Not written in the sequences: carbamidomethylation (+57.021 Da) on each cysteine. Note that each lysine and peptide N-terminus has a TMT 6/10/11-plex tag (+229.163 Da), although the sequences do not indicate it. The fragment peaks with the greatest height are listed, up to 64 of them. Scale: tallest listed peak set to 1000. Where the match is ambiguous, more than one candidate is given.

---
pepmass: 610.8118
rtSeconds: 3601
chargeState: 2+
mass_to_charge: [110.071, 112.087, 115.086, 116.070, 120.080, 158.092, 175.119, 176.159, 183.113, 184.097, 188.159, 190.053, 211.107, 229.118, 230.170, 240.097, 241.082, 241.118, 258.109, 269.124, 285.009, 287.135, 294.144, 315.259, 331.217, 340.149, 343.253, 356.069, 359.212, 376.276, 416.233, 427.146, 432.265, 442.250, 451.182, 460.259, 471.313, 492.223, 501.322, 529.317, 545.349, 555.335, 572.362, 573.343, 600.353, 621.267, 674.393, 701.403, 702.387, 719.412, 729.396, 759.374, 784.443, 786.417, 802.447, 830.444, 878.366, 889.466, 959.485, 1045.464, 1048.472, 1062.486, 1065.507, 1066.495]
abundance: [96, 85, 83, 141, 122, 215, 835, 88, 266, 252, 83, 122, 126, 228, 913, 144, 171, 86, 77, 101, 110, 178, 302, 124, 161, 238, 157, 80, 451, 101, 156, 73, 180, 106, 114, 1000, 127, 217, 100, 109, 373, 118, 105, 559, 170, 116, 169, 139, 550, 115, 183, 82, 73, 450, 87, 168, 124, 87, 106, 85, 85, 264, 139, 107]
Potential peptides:
1. LQEEGMER (high)
Theoretical neutral mass: 1219.6070 Da
Mass error: +1.7 ppm
Backbone bonds with an ion: 6 of 7
Source protein: E3 ubiquitin-protein ligase LRSAM1 (LRSAM1, Q6UWE0)
Residues: 565-572
Observed mass: 1219.609 Da
Order not shown by the fragments: M6-E7
Annotated peaks: {"175.119": "y1", "492.223": "y4", "621.267": "y5", "878.366": "y7", "343.253": "b1", "471.313": "b2", "600.353": "b3", "729.396": "b4", "786.417": "b5", "158.092": "y1-NH3", "287.135": "y2-NH3", "315.259": "a1", "572.362": "a3", "701.403": "a4", "112.087": "imm(R-NH3)", "230.170": "whole tag"}

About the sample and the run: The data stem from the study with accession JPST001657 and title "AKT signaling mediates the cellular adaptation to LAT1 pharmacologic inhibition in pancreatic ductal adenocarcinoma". The analysed material came from Homo sapiens. The sample: strain: MIA PaCa-2; material: cells. Peptides were generated by digestion with trypsin. Mass spectrometer used: Q Exactive.